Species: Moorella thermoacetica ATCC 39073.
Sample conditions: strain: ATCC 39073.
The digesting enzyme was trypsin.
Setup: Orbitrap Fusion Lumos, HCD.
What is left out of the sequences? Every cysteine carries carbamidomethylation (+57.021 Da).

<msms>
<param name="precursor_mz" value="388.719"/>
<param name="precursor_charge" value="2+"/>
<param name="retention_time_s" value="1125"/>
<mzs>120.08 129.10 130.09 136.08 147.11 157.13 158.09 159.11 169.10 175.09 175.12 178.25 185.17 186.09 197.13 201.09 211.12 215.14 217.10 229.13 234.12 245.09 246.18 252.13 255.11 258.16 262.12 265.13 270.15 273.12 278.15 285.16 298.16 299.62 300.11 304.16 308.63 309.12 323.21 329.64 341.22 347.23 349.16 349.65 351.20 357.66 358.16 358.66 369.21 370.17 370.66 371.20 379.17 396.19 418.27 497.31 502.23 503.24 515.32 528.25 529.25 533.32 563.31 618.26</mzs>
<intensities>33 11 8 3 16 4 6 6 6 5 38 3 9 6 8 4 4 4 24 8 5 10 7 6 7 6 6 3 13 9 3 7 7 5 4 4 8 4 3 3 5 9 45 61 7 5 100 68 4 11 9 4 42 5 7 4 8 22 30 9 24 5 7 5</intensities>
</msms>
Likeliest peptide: FNPATVK
Assignment confidence: secure, 98%
Could also be: none in contention
Modified residues: none | Elemental formula: C36H57N9O10 | Monoisotopic mass: 775.4228 Da | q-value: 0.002 | Precursor neutral mass: 775.423 Da | Peptide ends: one end was not made by the enzyme
Fragment ions: 147.11 = y(1)+, 246.18 = y(2)+, 347.23 = y(3)+, 418.27 = y(4)+, 515.32 = y(5)+, 258.16 = y(5)++, 262.12 = b(2)+, 129.10 = y(1)-H2O+, 130.09 = y(1)-NH3+, 497.31 = y(5)-H2O+, 245.09 = b(2)-NH3+, 234.12 = a(2)+, 120.08 = imm(F)